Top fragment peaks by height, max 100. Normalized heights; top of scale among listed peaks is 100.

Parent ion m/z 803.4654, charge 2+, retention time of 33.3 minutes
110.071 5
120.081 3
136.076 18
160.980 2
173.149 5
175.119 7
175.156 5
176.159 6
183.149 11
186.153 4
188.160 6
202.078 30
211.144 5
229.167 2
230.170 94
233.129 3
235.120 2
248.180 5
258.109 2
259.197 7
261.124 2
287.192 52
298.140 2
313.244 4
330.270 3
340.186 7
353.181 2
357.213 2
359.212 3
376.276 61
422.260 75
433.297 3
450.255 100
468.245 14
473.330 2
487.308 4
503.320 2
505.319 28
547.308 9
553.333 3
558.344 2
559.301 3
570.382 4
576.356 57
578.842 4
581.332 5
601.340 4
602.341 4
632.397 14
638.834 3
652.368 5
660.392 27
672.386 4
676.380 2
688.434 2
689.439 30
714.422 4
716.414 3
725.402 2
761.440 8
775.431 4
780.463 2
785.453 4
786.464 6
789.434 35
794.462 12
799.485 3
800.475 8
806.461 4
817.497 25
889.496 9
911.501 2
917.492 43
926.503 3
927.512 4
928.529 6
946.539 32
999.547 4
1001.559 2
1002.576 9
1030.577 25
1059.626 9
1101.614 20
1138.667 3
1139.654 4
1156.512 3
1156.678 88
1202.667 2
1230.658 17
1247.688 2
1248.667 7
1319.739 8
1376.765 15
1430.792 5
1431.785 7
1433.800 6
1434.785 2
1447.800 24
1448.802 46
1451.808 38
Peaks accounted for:
y1+	376.276
y2+	505.319
y3+	576.356
y4+	689.439
y5+	817.497
y6+	946.539
y7+	1059.626
y8+	1156.678
y8++	578.842
y9+	1319.739
b1+	287.192
b2+	450.255
b3+	547.308
b4+	660.392
b5+	789.434
b6+	917.492
b7+	1030.577
b8+	1101.614
b9+	1230.658
y2-H2O+	487.308
y3-H2O+	558.344
y5-H2O+	799.485
y5-NH3+	800.475
y6-H2O+	928.529
y8-H2O+	1138.667
y8-NH3+	1139.654
a1+	259.197
a2+	422.260
a4+	632.397
a5+	761.440
a6+	889.496
a7+	1002.576
a9+	1202.667
precursor-H2O++	794.462
int. PI-CO	183.149
int. PI	211.144
int. YP-CO	233.129
int. EQ	258.109
int. YP	261.124
int. PIE	340.186
int. PIEQ	468.245
int. PIEQI	581.332
int. PIEQIA	652.368
immonium Y	136.076
tag ion	230.170
Sequence: [TMT6plex]-GYPIEQIAEK[TMT6plex]
Confidence in the match: confident, 99%
Elemental formula: C68[13C]8H122N14[15N]2O21
Monoisotopic mass: 1604.9180 Da
Precursor error: -1.1 ppm
Bond coverage: 9 of 9
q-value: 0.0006
Neutral mass: 1604.916 Da

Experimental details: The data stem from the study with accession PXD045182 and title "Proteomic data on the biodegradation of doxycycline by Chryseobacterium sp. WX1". In terms of species, the sample is from Chryseobacterium sp. P567. The sample: strain: WX1; material: cells; time: 24 h; medium: doxycycline degradation medium. Peptides were produced with trypsin as the protease. Data were collected with HCD fragmentation on Orbitrap Exploris 480.